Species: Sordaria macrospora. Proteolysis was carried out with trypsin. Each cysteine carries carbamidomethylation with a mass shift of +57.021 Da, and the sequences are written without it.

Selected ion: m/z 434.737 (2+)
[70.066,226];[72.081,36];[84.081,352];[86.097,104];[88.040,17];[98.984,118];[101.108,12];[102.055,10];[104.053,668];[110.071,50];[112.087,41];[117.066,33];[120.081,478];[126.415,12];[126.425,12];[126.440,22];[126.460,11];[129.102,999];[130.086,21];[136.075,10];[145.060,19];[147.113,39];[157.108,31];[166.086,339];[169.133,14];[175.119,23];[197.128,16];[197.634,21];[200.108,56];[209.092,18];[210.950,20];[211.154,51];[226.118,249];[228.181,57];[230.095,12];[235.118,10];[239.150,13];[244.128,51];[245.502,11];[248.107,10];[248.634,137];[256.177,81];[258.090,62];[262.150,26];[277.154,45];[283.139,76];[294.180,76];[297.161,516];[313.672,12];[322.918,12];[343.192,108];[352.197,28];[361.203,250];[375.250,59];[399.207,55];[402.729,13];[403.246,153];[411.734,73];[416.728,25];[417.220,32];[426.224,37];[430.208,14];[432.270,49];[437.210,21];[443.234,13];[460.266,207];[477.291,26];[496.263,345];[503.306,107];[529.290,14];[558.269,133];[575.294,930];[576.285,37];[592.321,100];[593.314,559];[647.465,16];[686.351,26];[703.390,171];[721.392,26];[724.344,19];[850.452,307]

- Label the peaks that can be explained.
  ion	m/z
y1	166.086
y2	294.180
b2	256.177
b3	403.246
b4	460.266
b5	575.294
b6	703.390
b6++	352.197
y2-NH3	277.154
b2-NH3	239.150
b4-NH3	443.234
b5-NH3	558.269
b6-H2O++	343.192
a2	228.181
a3	375.250
a4	432.270
precursor-NH3++	426.224
imm. V	72.081
imm. K-NH3	84.081
imm. D	88.040
imm. K	101.108
imm. R-NH3	112.087
imm. F	120.081

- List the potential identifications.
  RVFGDKF (near certain)

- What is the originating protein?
  Uridylate kinase (SMACR_00632, A0A8S8ZXP7), residues 325 to 331.

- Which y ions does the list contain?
  y1 and y2.